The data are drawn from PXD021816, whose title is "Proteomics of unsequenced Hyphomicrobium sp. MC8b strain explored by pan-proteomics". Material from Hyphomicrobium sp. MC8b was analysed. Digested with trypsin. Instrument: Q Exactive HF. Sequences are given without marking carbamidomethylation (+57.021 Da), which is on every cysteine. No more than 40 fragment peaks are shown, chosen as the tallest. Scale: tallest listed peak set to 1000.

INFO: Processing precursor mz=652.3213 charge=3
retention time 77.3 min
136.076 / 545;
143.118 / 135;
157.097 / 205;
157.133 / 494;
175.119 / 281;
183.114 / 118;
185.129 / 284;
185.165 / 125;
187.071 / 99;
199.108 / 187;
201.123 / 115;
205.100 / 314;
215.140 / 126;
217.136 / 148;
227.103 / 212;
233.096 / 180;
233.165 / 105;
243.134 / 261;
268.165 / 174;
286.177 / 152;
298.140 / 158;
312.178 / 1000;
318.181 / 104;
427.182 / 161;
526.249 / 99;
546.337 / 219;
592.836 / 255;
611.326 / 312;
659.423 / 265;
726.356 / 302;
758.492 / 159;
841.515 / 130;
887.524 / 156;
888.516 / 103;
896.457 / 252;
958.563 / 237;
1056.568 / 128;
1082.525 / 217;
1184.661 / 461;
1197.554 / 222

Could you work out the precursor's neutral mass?
From (m/z − 1.00728) × 3 we get 1953.942 Da.

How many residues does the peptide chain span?
A total of 18 residues.

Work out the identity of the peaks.
175.119 y(1)
312.178 y(2)
611.326 y(5)
726.356 y(6)
896.457 y(8)
1082.525 y(10)
1197.554 y(11)
185.129 b(2)
286.177 b(3)
205.100 y(3)-H2O++
268.165 b(3)-H2O
157.133 a(2)
187.071 int(GE)
215.140 int(LT)
233.096 int(TM)
243.134 int(LE)

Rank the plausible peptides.
ALTMLEVDGEGLDALDHR (99%)

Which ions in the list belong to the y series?
y1, y2, y5, y6, y8, y10 and y11.